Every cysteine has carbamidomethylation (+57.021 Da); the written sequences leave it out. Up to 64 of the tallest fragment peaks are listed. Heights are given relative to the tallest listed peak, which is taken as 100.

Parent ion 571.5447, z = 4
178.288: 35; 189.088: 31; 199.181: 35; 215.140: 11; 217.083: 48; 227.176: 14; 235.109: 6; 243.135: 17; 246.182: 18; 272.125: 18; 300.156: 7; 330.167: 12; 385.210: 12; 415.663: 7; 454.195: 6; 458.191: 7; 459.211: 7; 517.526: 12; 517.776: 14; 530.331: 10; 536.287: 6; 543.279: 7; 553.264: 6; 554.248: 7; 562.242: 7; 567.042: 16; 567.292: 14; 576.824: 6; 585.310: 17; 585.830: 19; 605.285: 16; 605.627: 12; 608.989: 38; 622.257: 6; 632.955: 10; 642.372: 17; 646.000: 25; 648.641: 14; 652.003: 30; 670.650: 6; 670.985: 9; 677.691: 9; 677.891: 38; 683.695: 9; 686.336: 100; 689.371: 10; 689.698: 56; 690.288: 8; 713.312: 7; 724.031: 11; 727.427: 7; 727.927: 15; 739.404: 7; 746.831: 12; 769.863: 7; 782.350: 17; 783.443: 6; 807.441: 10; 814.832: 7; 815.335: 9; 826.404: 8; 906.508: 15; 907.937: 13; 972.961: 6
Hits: {"SELEAFEVALENVRPTVEVK and an aluminium ion in place of three protons (+23.958 Da), position not fixed by the fragments": 0.90}
Measured neutral mass: 2282.150 Da
Fragment assignments: 189.088 = a2, 217.083 = b2, 246.182 = y2, 330.167 = b3, 459.211 = b4, 517.526 = y18++++, 517.776 = y18++++ isotope, 536.287 = y14+++, 567.042 = prec-H2O++++, 567.292 = prec-NH3++++, 576.824 = y10-H2O++, 585.310 = y15+++, 585.830 = y10++, 608.989 = y16+++, 642.372 = y11++, 652.003 = y17+++, 677.891 = y12++, 689.698 = y18+++, 727.427 = y13++

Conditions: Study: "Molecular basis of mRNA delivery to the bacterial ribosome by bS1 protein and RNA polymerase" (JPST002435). The biological material was derived from Escherichia coli. The sample: fraction: peptide SEC fraction 8. Enzymatic digestion was performed using trypsin. Measured on Orbitrap Fusion Lumos (HCD).